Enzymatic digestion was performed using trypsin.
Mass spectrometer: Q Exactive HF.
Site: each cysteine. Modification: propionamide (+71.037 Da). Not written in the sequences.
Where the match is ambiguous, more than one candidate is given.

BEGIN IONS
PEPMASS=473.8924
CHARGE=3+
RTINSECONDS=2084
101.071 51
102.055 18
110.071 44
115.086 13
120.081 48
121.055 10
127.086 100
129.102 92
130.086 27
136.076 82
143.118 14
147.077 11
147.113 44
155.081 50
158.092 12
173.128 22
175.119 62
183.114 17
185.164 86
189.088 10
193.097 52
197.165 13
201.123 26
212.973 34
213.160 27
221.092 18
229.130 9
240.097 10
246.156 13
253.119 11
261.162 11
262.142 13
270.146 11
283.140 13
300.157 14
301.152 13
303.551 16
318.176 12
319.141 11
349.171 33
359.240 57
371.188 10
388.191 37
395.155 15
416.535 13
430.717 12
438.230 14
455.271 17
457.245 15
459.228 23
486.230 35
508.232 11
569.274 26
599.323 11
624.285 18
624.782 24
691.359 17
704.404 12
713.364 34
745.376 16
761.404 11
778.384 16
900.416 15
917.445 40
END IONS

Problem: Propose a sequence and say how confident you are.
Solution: {"GPQGYGFNLHSDK": "99%"}

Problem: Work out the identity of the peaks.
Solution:
147.113: y1
262.142: y2
349.171: y3
486.230: y4
300.157: y5(2+)
713.364: y6
430.717: y7(2+)
917.445: y8
459.228: y8(2+)
569.274: y10(2+)
155.081: b2
283.140: b3
129.102: y1-18
130.086: y1-17
900.416: y8-17
624.782: y11-17(2+)
127.086: a2
193.097: internal GY-28
221.092: internal GY
319.141: internal GFN
101.071: Q immonium
110.071: H immonium
120.081: F immonium
136.076: Y immonium

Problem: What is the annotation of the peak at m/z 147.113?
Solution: m/z 147.113: y1, the last residue (K), charge 1+.

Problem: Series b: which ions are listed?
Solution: b2 and b3.